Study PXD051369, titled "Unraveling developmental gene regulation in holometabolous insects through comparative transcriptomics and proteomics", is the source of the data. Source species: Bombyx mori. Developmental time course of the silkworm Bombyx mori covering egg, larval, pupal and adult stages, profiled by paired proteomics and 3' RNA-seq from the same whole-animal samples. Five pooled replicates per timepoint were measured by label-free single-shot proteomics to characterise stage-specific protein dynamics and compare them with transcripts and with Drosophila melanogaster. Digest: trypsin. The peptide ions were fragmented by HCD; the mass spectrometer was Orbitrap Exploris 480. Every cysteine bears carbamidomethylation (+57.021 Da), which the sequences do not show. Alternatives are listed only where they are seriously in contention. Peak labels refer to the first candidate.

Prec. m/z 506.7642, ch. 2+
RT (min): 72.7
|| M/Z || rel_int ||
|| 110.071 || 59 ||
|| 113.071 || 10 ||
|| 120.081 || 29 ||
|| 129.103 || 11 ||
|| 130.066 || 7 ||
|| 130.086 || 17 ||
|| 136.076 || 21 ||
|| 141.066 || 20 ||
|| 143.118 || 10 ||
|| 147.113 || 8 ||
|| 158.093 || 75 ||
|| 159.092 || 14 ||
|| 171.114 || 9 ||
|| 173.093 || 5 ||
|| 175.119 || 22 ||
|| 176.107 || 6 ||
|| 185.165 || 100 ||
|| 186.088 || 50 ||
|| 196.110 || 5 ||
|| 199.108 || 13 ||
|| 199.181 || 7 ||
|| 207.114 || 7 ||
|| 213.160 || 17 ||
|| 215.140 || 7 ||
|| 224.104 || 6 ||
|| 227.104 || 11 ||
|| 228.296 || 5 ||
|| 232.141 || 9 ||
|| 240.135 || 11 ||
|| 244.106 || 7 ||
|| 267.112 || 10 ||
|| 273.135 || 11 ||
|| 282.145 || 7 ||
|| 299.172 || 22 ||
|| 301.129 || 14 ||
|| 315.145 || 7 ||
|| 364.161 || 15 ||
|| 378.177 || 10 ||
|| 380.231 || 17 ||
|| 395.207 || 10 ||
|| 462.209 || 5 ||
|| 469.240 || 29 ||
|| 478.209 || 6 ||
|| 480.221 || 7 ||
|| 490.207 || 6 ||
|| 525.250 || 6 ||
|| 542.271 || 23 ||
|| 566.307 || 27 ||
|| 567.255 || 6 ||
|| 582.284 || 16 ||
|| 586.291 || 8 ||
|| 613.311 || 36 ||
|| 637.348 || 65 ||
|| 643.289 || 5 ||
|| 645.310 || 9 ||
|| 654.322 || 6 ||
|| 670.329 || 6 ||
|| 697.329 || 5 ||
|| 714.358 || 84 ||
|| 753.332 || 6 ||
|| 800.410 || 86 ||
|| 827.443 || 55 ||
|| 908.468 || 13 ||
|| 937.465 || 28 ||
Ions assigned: 175.12: y1 +R, 395.21: y3 +GY, 542.27: y4 +F, 613.31: y5 +A, 714.36: y6 +T, 827.44: y7 +L, 186.09: b2 +NA, 299.17: b3 +L, 378.18: y3-NH3, 525.25: y4-NH3, 697.33: y6-NH3, 282.15: b3-NH3, 158.09: a2, 120.08: F immonium, 136.08: Y immonium
Call: NALTAFGYR - firm
Chemical formula: C46H69N13O13 | Theoretical neutral mass: 1011.5138 Da | Cleavages seen: 6 of 8 | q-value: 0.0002 | Measured neutral mass: 1011.514 Da | Residues the ladder does not order: N1-A2, G7-Y8